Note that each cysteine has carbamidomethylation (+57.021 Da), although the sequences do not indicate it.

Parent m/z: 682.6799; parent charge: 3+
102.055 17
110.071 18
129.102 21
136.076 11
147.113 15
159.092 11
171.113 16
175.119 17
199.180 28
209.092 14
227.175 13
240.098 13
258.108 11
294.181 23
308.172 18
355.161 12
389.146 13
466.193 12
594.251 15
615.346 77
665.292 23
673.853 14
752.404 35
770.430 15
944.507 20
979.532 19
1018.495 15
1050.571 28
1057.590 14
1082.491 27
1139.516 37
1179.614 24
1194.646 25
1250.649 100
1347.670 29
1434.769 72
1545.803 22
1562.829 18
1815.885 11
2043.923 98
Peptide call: EPEQQAIAEANLHPETLR
Match probability: 0.99
Error: +0.0 ppm
Explained intensity: 55%
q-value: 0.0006
Source protein: Chromatin structure-remodeling complex protein SYD isoform X1 (LOC107818563, A0A1S4CFY6)
Location: 2640-2657
Peak labels:
ion	m/z
y1	175.119
y5	615.346
y6	752.404
y8	979.532
y9	1050.571
y10	1179.614
y11	1250.649
y13	1434.769
y14	1562.829
y12-NH3 2+	673.853
y14-NH3	1545.803
b2-H2O	209.092
b4-H2O	466.193
b5-H2O	594.251
b6-H2O	665.292
a1	102.055
int EQ-H2O	240.098
int EQ	258.108
int PEQ	355.161
H immonium	110.071

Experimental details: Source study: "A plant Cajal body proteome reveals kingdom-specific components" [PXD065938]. Derived from Nicotiana benthamiana. Sample details: material: leaf nuclear fractions and isolated Cajal bodies; extract: fluorescence-activated sorted nuclei and particles, crosslink reversed; method: label-free, Orbitrap Exploris 480, top20 HCD; pooled peak list. Proteins were digested with trypsin. The peak lists were processed by MaxQuant, which moves fragments of known charge to their 1+ m/z.